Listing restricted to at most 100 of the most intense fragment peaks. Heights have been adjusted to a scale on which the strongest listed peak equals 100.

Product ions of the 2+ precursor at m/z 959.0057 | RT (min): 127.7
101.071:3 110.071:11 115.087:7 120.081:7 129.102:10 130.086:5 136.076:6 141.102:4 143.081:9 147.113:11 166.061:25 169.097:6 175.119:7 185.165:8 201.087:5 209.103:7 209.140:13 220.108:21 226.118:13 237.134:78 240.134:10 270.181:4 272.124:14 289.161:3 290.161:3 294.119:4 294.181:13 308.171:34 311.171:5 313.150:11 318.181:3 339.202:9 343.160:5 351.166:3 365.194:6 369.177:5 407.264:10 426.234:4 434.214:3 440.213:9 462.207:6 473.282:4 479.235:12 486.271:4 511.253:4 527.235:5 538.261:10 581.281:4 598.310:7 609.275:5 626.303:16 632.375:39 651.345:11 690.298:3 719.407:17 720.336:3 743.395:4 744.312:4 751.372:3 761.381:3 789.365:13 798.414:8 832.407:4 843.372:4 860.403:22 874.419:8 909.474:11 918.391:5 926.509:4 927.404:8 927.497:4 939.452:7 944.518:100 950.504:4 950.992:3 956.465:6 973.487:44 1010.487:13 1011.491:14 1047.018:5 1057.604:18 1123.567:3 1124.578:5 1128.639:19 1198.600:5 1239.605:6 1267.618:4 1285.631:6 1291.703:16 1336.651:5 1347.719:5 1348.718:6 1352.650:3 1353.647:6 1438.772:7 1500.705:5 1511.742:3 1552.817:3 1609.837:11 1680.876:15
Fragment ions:
147.113,y1 +K
294.181,y2 +F
407.264,y3 +L
632.375,y5 +PQ
719.407,y6 +S
944.518,y8 +PQ
1057.604,y9 +L
1128.639,y10 +A
1291.703,y11 +Y
1438.772,y12 +F
1680.876,y15 +GGQ
909.474,y16²⁺ +H
237.134,b2 +VH
479.235,b5 +GGQ
626.303,b6 +F
789.365,b7 +Y
860.403,b8 +A
973.487,b9 +L
1198.600,b11 +PQ
1285.631,b12 +S
129.102,y1-H2O
130.086,y1-NH3
926.509,y8-H2O
927.497,y8-NH3
462.207,b5-NH3
609.275,b6-NH3
843.372,b8-NH3
956.465,b9-NH3
1267.618,b12-H2O
209.140,a2
598.310,a6
832.407,a8
226.118,int(PQ)
313.150,int(PQS)
339.202,int(LPQ)
426.234,int(LPQS)
486.271,int(PQLF)
538.261,int(PQSPQ)
651.345,int(PQSPQL)
101.071,imm(Q)
110.071,imm(H)
120.081,imm(F)
136.076,imm(Y)
What it could be:
  VHGGQFYALPQSPQLFK (prob. 0.99)
PTMs: none; Theoretical neutral mass: 1915.9945 Da; Precursor mass error: +1.2 ppm; Cleavages seen: 12 of 16; Observed mass: 1915.997 Da; Order not fixed by the main ion series: G3-Q5, P10-Q11, P13-Q14

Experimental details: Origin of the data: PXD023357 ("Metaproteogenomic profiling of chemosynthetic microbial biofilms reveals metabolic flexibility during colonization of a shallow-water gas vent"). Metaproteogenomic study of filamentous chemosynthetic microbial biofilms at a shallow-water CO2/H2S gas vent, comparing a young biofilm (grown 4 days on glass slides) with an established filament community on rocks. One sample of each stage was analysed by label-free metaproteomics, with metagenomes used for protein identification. Proteins extracted in Laemmli buffer with DTT, sonication, 95 °C, then urea; SDS-PAGE in-gel tryptic digest; label-free nanoLC-MS/MS on C18 with Q Exactive HF, data-dependent top-20 HCD; X!Tandem search against metagenomes. Experimental condition: organism: microbial mat metagenome (Epsilon- and Gammaproteobacteria); material: filamentous microbial biofilm; setting: shallow-water marine gas vent, about 3 m depth; extract: total protein, Laemmli buffer and urea, in-gel trypsin digest; method: label-free nanoLC-MS/MS, C18, Q Exactive HF, data-dependent acquisition. Proteolysis: trypsin.